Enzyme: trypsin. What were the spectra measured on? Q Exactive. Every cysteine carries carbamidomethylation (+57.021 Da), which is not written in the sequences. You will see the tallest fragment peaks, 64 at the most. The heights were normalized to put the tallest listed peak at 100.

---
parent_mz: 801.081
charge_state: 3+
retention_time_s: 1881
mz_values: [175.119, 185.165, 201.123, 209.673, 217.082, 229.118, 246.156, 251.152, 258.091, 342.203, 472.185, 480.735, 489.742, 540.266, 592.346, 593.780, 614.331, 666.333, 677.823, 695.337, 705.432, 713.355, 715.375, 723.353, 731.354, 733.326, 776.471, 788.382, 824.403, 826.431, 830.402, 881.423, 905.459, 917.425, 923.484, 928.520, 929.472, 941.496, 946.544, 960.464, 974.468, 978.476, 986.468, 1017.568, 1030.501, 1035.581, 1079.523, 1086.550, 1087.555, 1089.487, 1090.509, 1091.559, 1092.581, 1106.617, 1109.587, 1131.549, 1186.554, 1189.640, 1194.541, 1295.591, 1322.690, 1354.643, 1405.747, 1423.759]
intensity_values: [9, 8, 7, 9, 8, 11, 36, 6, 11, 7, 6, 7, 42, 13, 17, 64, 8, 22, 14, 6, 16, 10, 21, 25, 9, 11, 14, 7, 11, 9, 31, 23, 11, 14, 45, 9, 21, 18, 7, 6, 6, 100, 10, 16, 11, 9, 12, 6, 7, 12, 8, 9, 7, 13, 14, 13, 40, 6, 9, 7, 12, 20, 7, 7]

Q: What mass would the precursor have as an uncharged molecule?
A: 2400.221 Da = 3 × (m/z − 1.00728).

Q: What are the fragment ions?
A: y1 at 175.119, y2 at 246.156, y6 at 666.333, y7 at 723.353, y8 at 824.403, y9 at 881.423, y10 at 978.476, y10²⁺ at 489.742, y11 at 1079.523, y11²⁺ at 540.266, y12 at 1194.541, y13 at 1295.591, y21²⁺ at 1030.501, b2 at 229.118, b3 at 342.203, b5 at 592.346, b6 at 705.432, b7 at 776.471, b10 at 1035.581, b11 at 1106.617, b13 at 1322.690, b14 at 1423.759, y10-H2O at 960.464, y10-H2O²⁺ at 480.735, b9-H2O at 946.544, b10-H2O at 1017.568, b14-H2O at 1405.747, a2 at 201.123, internal TD at 217.082, internal LH at 251.152

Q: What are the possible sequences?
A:
1. EVLLHIASTAATDTPGTGPAHDAR: 99%

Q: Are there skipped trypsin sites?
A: No missed sites.

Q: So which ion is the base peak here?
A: Assignment for m/z 978.476: y10, i.e. the last 10 residues (PGTGPAHDAR), charge 1+.